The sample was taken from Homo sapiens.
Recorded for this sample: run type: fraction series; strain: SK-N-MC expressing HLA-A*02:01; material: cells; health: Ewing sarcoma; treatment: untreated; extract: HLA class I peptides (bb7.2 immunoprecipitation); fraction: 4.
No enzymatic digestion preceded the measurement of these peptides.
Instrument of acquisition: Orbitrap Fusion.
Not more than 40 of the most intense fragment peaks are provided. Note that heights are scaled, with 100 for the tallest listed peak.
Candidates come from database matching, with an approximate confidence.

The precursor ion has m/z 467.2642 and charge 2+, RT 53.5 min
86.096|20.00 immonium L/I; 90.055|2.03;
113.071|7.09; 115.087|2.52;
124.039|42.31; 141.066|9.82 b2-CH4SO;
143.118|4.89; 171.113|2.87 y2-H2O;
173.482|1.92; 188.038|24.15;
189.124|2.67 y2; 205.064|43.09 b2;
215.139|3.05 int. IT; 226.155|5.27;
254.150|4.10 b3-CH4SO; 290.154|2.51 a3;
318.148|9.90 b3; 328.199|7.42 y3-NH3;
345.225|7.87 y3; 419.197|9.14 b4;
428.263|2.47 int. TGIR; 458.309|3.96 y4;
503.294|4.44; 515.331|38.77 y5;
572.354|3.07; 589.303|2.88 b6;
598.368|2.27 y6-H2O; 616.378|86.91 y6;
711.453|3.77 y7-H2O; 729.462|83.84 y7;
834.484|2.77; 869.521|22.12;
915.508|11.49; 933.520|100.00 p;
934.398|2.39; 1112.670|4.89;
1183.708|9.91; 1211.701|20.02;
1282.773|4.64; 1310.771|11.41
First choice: GM[+15.9949]ITGIRGL, probability 99%
Modifications: oxidation on M2
Elemental formula: C39H72N12O12S
Precursor error: +2.7 ppm
Bonds covered: 6 of 8
Protein match: Hippocampus abundant transcript 1 protein (MFSD14A, Q96MC6)
Location: 372-380
Residues the ladder does not order: G1-M2, G8-L9